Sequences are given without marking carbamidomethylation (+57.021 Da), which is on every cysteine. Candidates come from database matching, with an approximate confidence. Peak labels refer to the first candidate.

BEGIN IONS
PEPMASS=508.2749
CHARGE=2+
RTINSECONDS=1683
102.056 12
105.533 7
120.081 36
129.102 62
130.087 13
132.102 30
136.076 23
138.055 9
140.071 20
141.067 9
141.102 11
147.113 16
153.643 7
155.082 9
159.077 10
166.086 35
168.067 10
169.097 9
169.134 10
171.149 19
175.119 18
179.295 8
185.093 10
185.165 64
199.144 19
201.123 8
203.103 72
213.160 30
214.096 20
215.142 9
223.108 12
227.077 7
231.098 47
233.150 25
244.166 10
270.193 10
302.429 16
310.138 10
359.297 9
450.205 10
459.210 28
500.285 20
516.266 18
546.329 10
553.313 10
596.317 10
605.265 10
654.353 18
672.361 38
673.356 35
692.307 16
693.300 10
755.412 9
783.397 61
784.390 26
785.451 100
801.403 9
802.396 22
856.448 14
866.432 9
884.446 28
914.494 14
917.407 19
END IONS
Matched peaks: y1 = 132.102; y2 = 233.150; y5 = 516.266; y6 = 672.361; y7 = 785.451; y8 = 914.494; b2 = 231.098; b4 = 500.285; b6 = 654.353; b7 = 783.397; b8 = 884.446; y2-H2O = 215.142; b8-H2O = 866.432; a2 = 203.103; a8 = 856.448; imm E = 102.056
Rank 1: TELRPGETL - high, 99%
Modified residues: none | Theoretical neutral mass: 1014.5346 Da | Precursor mass error: +0.7 ppm | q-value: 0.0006 | Source protein: Complement C3 (C3, P01024) | Position in protein: 463-471 | Protein's organism: Homo sapiens | Measured neutral mass: 1014.535 Da | Order not fixed by the main ion series: P5-G6

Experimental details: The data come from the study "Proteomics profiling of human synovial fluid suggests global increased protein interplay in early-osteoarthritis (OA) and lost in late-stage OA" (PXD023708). The sample was obtained from Homo sapiens. Recorded for this sample: material: synovial fluid; clinical group: knee osteoarthritis. Cleaved with trypsin. How were the spectra acquired? On Q Exactive HF-X, using HCD.